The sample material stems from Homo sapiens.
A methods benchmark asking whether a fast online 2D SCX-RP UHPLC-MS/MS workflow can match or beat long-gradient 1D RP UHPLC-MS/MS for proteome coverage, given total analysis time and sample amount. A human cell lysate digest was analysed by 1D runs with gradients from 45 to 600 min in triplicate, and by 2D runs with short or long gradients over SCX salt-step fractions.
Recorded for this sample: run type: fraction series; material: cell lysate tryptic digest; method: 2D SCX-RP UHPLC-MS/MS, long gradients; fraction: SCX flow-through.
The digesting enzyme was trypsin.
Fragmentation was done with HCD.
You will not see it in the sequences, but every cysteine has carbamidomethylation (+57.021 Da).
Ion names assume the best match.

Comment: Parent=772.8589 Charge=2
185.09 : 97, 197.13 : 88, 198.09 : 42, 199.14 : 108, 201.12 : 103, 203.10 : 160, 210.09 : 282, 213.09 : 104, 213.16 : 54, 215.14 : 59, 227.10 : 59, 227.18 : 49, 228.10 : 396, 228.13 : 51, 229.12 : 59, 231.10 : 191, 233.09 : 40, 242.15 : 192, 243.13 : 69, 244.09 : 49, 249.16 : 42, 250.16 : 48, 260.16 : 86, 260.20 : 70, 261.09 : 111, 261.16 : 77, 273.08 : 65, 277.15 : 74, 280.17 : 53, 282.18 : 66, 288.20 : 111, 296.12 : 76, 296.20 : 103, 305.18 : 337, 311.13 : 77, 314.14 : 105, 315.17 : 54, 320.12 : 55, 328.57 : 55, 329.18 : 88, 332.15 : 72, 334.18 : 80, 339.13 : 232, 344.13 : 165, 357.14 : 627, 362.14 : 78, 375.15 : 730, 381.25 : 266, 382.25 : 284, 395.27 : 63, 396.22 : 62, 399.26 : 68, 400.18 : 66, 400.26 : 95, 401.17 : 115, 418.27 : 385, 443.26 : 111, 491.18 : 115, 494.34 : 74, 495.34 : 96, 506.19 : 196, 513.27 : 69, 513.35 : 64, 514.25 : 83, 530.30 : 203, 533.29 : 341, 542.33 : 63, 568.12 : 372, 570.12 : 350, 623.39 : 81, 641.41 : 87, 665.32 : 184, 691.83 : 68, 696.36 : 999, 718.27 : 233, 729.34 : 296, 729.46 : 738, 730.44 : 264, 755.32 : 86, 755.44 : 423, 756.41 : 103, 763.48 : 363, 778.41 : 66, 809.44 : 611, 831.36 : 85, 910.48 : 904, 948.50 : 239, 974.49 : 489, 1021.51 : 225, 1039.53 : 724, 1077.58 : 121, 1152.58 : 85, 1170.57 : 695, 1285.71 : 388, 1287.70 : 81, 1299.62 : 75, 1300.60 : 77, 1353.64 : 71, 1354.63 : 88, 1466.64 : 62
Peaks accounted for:
305.18  y3
418.27  y4
533.29  y5
696.36  y6
809.44  y7
910.48  y8
1039.53  y9
1170.57  y10
1299.62  y11
375.15  b3
506.19  b4
400.26  y4-H2O
396.22  y7-H2O++
1021.51  y9-H2O
1152.58  y10-H2O
691.83  y12-H2O++
228.10  b2-H2O
357.14  b3-H2O
718.27  b6-H2O
831.36  b7-H2O
197.13  int. TI-H2O
201.12  int. DL-CO
203.10  int. TE-CO
213.09  int. TE-H2O
215.14  int. TI
229.12  int. DL
231.10  int. TE
249.16  int. IY-CO
261.09  int. EM
277.15  int. IY
344.13  int. TEM-H2O
362.14  int. TEM
491.18  int. TEME
Match: [+43.0058]-TTEMETIYDLGTK [99%]
PTMs: carbamylation on the N-terminus
Molecular formula: C65H105N15O26S
Error: -2.8 ppm
Intensity explained: 50%
Species: Homo sapiens
Order taken from the database: T1-T2, G11-K13